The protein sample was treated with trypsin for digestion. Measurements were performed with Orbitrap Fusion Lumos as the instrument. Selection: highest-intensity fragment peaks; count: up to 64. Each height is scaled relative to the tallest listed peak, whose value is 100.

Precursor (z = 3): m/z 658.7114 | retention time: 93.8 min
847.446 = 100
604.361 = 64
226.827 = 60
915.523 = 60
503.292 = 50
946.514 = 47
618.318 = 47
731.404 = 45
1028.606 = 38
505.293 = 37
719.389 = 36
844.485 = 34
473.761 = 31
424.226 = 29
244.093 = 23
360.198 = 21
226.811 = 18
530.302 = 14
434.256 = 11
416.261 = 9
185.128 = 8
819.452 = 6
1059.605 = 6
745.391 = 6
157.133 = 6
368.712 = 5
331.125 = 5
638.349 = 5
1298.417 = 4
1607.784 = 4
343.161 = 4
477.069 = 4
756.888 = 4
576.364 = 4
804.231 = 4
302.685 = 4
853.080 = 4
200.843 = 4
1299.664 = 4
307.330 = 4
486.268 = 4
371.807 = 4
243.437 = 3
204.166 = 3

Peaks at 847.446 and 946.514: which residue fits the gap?
The two peaks differ by 99.068; this matches valine (V), residue mass 99.068.

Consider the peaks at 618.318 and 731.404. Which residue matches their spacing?
For a gap of 113.086, the match is leucine or isoleucine (L/I), with residue mass 113.084.

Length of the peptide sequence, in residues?
The peptide has 16 residues.

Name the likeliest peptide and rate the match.
[+304.2071]-EAVN[+0.9840]QVIALLDSGALR - 99%

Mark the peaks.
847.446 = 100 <b5>
604.361 = 64 <b3>
226.827 = 60 <none>
915.523 = 60 <y9>
503.292 = 50 <y5>
946.514 = 47 <b6>
618.318 = 47 <y6>
731.404 = 45 <y7>
1028.606 = 38 <y10>
505.293 = 37 <b2>
719.389 = 36 <b4>
844.485 = 34 <y8>
473.761 = 31 <none>
424.226 = 29 <none>
244.093 = 23 <internal N[+0.9840]Q>
360.198 = 21 <none>
226.811 = 18 <none>
530.302 = 14 <none>
434.256 = 11 <b1>
416.261 = 9 <y4>
185.128 = 8 <internal IA>
819.452 = 6 <a5>
1059.605 = 6 <b7>
745.391 = 6 <none>
157.133 = 6 <internal IA-CO>
368.712 = 5 <none>
331.125 = 5 <internal DSGA>
638.349 = 5 <none>
1298.417 = 4 <none>
1607.784 = 4 <none>
343.161 = 4 <internal VN[+0.9840]Q>
477.069 = 4 <none>
756.888 = 4 <none>
576.364 = 4 <a3>
804.231 = 4 <none>
302.685 = 4 <none>
853.080 = 4 <none>
200.843 = 4 <none>
1299.664 = 4 <none>
307.330 = 4 <none>
486.268 = 4 <y5-NH3>
371.807 = 4 <none>
243.437 = 3 <none>
204.166 = 3 <none>

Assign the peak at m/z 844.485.
Identity of m/z 844.485: y8 - the last 8 residues (LLDSGALR), charge 1+.

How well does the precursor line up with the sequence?
The m/z calculates to 658.7112, so the error is +0.3 ppm.

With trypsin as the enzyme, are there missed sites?
Count: 0.